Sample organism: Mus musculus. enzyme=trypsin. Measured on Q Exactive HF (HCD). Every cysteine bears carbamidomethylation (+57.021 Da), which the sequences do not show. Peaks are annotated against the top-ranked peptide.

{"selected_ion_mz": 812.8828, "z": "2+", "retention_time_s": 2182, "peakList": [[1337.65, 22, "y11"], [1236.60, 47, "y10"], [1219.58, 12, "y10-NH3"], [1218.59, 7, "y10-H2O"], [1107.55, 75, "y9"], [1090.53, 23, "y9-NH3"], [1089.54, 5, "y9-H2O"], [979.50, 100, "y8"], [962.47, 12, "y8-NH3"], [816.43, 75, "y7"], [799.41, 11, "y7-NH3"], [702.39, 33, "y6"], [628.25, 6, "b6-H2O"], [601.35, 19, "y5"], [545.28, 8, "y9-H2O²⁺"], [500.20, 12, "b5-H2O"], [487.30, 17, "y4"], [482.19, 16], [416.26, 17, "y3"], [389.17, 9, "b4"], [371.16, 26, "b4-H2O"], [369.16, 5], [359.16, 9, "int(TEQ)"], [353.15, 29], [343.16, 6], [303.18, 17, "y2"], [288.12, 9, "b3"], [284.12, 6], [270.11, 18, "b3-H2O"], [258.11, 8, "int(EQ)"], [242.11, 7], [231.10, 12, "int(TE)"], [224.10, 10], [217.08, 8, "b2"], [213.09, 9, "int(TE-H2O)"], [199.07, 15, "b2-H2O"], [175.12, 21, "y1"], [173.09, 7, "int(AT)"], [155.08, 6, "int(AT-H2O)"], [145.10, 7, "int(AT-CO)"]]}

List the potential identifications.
{"ESATEQYNTNALQR": 0.99}

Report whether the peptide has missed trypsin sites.
Zero missed sites.

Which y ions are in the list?
y1, y2, y3, y4, y5, y6, y7, y8, y9, y10 and y11.

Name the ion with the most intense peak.
m/z: 979.50 | Ion: y8 | Description: the last 8 residues (YNTNALQR), charge 1+

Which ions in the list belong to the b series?
b2, b3 and b4.